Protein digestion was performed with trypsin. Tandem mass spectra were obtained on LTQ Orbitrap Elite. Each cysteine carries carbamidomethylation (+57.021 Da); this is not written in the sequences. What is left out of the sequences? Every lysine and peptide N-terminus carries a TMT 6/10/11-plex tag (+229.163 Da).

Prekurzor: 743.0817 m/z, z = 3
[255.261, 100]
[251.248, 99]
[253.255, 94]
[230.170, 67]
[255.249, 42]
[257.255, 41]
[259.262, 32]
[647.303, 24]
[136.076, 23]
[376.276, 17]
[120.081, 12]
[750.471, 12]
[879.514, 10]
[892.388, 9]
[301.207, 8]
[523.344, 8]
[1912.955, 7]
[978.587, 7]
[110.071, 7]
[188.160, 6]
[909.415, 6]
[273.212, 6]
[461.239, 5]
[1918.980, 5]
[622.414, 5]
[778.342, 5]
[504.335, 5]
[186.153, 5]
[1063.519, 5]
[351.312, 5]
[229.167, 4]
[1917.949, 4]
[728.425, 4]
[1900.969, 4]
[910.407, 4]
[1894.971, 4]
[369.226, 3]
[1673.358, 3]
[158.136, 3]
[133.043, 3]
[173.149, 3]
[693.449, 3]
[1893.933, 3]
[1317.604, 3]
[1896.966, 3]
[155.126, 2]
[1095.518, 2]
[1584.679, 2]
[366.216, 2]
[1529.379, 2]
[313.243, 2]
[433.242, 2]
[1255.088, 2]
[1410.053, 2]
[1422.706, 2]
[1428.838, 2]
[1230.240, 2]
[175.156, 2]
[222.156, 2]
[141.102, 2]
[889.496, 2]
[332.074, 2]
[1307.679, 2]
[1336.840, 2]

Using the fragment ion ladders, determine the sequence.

The precursor is at m/z 743.0817, its charge is 3+, and its neutral mass is 2226.223 Da.

y ions, from the C-terminus, starting at water plus a proton (19.018):
y1 376.276: +357.258 = K(+229.16)
y2 523.344: +147.068 = F
y3 622.414: +99.070 = V
y4 693.449: +71.035 = A
y5 750.471: +57.022 = G
y6 879.514: +129.043 = E
y7 978.587: +99.073 = V
Difference between MH+ and the last y ion: 1248.64 = unidentified residues

b series, read from the N-terminus, starting from a proton (1.007):
b1 301.207: +300.200 = A with the terminal +229.16
b2 461.239: +160.032 = C(+57.02)
b? 647.303: +186.064 = a gap consistent with W, or A + D, or E + G
b? 778.342: +131.039 = M
b? 892.388: +114.046 = N

b 892.388 plus y 978.587 differs from the neutral mass plus two protons by 357.26 = K(+229.16)

Reading, N- to C-terminus: AC{186.064}MNKVEGAVFK (unresolved stretches are given as masses).

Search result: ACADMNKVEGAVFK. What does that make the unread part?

186.064 = AD (calculated 186.064)
Its calculated mass is 2226.211 Da, and the precursor gives 2226.223.

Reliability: high
Fragment matches:
376.276 y1
523.344 y2
622.414 y3
693.449 y4
750.471 y5
879.514 y6
978.587 y7
301.207 b1
461.239 b2
647.303 b4
778.342 b5
892.388 b6
273.212 a1
433.242 a2
120.081 immonium F
133.043 immonium C(cam)
230.170 whole tag